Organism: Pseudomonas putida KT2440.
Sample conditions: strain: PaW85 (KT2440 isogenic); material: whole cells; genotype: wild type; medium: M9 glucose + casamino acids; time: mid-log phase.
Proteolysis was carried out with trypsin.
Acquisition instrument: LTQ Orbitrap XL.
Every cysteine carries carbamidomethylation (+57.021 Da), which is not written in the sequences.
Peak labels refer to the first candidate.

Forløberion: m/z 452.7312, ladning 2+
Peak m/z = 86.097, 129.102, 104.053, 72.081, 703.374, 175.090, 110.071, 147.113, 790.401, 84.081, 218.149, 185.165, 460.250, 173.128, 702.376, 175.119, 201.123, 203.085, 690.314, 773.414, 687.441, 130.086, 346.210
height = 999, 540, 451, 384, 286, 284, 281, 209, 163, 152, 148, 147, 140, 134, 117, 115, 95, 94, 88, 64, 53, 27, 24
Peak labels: 147.11 -> y1 +K; 346.21 -> y4 +AAG; 702.38 -> y7 +NEL; 773.41 -> y8 +A; 203.09 -> b2 +MA; 129.10 -> y1-H2O; 130.09 -> y1-NH3; 175.09 -> a2; 84.08 -> imm. K-NH3; 86.10 -> imm. L/I; 104.05 -> imm. M
Match: MANELAAGK, 98%
Mods: none
Formula: C37H65N11O13S
Calculated monoisotopic mass: 903.4484 Da
Explained intensity: 59%
Cleavages seen: 4 of 8
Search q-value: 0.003
Protein match: Serine--tRNA ligase (serS, Q88FT2)
Protein's organism: Pseudomonas putida
Measured neutral mass: 903.448 Da
Order taken from the database: N3-L5, A6-G8